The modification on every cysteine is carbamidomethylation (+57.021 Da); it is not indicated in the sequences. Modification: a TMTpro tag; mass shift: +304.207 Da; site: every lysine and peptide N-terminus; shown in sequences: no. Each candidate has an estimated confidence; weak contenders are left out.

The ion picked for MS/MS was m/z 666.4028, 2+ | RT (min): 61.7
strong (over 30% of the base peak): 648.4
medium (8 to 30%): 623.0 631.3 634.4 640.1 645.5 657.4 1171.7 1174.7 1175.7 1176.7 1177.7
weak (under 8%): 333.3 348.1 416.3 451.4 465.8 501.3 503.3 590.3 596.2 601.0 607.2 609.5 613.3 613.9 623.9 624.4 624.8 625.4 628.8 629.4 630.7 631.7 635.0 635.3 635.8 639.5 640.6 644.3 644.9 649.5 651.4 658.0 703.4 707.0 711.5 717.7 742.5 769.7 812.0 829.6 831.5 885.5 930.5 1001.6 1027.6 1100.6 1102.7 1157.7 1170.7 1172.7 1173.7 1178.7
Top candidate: PTSLQVAVGR (probable, 90%)
PTMs: only the fixed ones | Molecular formula: C52[13C]7H103N15[15N]2O17 | Calculated mass: 1330.7893 Da | Error: +1.3 ppm | Matched intensity: 10% | Protein: Secreted trypsin-like serine protease (KY5_4673c, A0A291QDB6) | Residues: 97-106 | Organism: Streptomyces formicae
Matched peaks:
| m/z | ion |
|---|---|
| 501.3 | y5 |
| 503.3 | b2 |
| 590.3 | b3 |
| 629.4 | y6 |
| 657.4 | p-H2O++ |
| 742.5 | y7 |
| 831.5 | b5 |
| 1001.6 | b7 |
| 1100.6 | b8 |
| 1157.7 | b9 |

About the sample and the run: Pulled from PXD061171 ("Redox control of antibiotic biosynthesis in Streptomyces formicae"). Species: Streptomyces formicae. The sample: material: whole-cell biomass; medium: SFM agar; time: 5 days growth. Enzyme: trypsin. Instrument used: Orbitrap Eclipse. Fragmentation used: CID. Fragment m/z values are accurate only to about 0.5.